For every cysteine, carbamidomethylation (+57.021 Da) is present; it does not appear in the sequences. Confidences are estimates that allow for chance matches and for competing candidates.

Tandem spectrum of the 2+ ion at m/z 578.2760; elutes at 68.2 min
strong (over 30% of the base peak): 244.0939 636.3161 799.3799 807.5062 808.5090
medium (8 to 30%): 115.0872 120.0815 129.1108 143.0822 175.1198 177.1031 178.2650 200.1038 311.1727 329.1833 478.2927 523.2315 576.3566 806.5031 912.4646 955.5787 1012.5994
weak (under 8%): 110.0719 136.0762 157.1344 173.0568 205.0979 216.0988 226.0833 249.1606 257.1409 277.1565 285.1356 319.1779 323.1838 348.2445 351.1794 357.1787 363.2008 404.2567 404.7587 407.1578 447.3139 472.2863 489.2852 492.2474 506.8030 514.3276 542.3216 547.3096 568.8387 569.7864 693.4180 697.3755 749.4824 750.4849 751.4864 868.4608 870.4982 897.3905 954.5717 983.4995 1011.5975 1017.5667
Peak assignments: 175.1198 y1 +R, 363.2008 y3 +ST, 523.2315 y4 +C, 636.3161 y5 +I, 799.3799 y6 +Y, 912.4646 y7 +I, 983.4995 y8 +A, 173.0568 b2 +GD, 244.0939 b3 +A, 357.1787 b4 +I, 226.0833 b3-H2O, 216.0988 a3, 329.1833 a4, 136.0762 Y immonium
Best hit: GDAIYICSTR, 90%
PTMs: only the fixed ones
Precursor mass error: -1.3 ppm
Intensity explained: 37%
Bonds covered: 7 of 9
Protein match: Hypothetical conserved protein (RHE_PD00072, Q8KL03)
Observed mass: 1154.537 Da

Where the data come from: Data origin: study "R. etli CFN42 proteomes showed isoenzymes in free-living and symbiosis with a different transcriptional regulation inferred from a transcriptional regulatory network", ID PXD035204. Sample organism: Rhizobium etli CFN 42. Recorded for this sample: strain: CFN42; material: bacteroids from root nodules; setting: symbiosis with Phaseolus vulgaris; time: 18 days post-inoculation. Enzyme used for proteolysis: trypsin. Acquisition details: instrument LTQ, fragmentation HCD.